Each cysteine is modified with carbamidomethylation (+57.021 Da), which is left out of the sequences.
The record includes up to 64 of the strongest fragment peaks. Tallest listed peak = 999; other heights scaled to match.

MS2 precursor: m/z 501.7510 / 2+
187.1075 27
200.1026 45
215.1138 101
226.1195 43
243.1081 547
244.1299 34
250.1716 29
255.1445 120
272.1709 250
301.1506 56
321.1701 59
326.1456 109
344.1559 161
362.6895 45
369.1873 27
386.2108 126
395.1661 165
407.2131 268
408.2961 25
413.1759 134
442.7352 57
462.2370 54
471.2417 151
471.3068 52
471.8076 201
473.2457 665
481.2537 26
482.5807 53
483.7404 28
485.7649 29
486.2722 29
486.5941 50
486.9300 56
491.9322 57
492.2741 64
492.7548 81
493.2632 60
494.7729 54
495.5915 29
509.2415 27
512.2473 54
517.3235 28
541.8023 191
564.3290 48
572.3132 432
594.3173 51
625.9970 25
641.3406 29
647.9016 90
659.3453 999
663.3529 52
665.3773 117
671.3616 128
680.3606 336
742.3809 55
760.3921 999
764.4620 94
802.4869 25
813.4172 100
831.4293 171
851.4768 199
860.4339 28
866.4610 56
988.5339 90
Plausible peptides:
#1 [Carbamyl]-GAATSVSNPR, near certain
Mods: carbamylation on the N-terminus; Chemical formula: C39H67N15O16; Error: -1.6 ppm; Explained intensity: 65%; Backbone bonds with an ion: 7 of 9; Source protein: N-acylneuraminate cytidylyltransferase (CMAS, Q8NFW8); Observed mass: 1001.487 Da
Assigned peaks:
187.1075 27 int(SV)
200.1026 45 ?
215.1138 101 a3+
226.1195 43 int(AAT-H2O)
243.1081 547 b3+
244.1299 34 int(AAT)
250.1716 29 ?
255.1445 120 y2-NH3+
272.1709 250 y2+
301.1506 56 int(VSN)
321.1701 59 y6-H2O++
326.1456 109 b4-H2O+
344.1559 161 b4+
362.6895 45 ?
369.1873 27 y3-NH3+
386.2108 126 y3+
395.1661 165 ?
407.2131 268 y8-H2O++
408.2961 25 ?
413.1759 134 b5-H2O+
442.7352 57 y9-H2O++
462.2370 54 ?
471.2417 151 ?
471.3068 52 ?
471.8076 201 ?
473.2457 665 y4+
481.2537 26 ?
482.5807 53 ?
483.7404 28 ?
485.7649 29 ?
486.2722 29 ?
486.5941 50 ?
486.9300 56 ?
491.9322 57 ?
492.2741 64 ?
492.7548 81 ?
493.2632 60 ?
494.7729 54 ?
495.5915 29 ?
509.2415 27 ?
512.2473 54 b6-H2O+
517.3235 28 ?
541.8023 191 ?
564.3290 48 ?
572.3132 432 y5+
594.3173 51 ?
625.9970 25 ?
641.3406 29 y6-H2O+
647.9016 90 ?
659.3453 999 y6+
663.3529 52 ?
665.3773 117 ?
671.3616 128 ?
680.3606 336 ?
742.3809 55 y7-H2O+
760.3921 999 y7+
764.4620 94 ?
802.4869 25 ?
813.4172 100 y8-H2O+
831.4293 171 y8+
851.4768 199 ?
860.4339 28 ?
866.4610 56 ?
988.5339 90 ?

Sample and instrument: The material is from Homo sapiens. Sample details: strain: BT-474; material: cultured breast cancer cells; extract: full proteome, hydrophilic strong anion exchange fractionation; fraction: 1. enzyme=trypsin. Fragmentation | HCD.